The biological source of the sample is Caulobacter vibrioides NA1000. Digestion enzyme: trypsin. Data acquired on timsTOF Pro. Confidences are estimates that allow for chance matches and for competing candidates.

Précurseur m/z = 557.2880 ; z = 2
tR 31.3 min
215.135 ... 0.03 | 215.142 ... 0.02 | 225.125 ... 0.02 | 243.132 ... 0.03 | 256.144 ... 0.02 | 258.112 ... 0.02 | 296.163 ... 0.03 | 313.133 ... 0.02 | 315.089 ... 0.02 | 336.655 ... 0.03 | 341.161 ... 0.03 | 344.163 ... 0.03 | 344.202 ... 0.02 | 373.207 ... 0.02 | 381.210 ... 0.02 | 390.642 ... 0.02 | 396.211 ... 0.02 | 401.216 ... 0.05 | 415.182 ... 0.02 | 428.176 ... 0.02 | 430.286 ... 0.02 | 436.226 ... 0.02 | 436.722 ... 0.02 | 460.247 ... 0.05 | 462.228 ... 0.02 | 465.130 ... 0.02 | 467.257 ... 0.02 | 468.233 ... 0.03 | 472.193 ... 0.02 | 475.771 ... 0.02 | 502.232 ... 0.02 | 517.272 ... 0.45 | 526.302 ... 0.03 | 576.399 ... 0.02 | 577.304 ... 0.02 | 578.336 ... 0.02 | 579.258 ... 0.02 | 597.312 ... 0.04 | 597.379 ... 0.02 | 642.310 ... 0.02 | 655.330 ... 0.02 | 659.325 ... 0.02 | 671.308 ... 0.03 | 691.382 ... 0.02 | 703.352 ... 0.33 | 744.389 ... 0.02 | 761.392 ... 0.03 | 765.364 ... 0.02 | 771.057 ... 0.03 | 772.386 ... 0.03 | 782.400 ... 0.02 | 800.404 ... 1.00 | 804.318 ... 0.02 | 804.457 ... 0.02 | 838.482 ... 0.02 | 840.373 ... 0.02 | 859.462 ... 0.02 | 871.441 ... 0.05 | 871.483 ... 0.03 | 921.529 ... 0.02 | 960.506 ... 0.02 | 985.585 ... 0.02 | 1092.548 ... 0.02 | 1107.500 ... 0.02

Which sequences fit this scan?
ELAPWGSTPR - 99%

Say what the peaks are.
460.247 -> y4+ | 517.272 -> y5+ | 703.352 -> y6+ | 800.404 -> y7+ | 871.441 -> y8+ | 436.226 -> y8++ | 243.132 -> b2+ | 597.312 -> b5+ | 782.400 -> y7-H2O+ | 225.125 -> b2-H2O+ | 296.163 -> b3-H2O+ | 215.142 -> a2+ | 341.161 -> PWG internal